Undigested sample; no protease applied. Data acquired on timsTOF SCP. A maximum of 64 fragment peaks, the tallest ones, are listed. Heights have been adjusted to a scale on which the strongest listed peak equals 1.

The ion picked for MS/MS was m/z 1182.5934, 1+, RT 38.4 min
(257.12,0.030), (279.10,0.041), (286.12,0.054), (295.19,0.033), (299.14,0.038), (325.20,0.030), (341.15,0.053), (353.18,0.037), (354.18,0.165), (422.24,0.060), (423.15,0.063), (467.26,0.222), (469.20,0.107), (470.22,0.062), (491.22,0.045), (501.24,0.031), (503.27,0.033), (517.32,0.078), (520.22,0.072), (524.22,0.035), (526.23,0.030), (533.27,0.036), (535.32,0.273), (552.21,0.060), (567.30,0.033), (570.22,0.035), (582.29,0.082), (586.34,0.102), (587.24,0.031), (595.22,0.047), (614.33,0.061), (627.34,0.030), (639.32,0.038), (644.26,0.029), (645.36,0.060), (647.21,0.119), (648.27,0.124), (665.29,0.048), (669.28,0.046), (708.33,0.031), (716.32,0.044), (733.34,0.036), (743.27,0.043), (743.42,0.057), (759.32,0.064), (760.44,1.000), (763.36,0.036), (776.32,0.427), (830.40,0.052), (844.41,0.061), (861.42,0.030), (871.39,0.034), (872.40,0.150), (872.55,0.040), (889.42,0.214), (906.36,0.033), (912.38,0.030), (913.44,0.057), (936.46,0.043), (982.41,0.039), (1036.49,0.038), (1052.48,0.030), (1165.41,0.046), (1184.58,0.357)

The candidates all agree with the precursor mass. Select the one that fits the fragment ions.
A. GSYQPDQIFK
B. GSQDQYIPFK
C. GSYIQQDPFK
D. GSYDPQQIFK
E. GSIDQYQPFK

The answer is GSYDPQQIFK, option D. Matched b and y ions stand at 5 for A, 2 for B, 2 for C, 8 for D and 3 for E.

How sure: 99%
What each peak is: 257.12 (int. QQ) | 279.10 (int. YD) | 341.15 (int. DPQ) | 354.18 (int. PQQ) | 423.15 (b4) | 467.26 (int. PQQI) | 469.20 (int. DPQQ) | 517.32 (y4-H2O) | 520.22 (b5) | 535.32 (y4) | 614.33 (int. PQQIF) | 648.27 (b6) | 743.42 (y6-NH3) | 759.32 (b7-NH3) | 760.44 (y6) | 776.32 (b7) | 861.42 (a8) | 871.39 (b8-H2O) | 872.40 (b8-NH3) | 889.42 (b8) | 1036.49 (b9)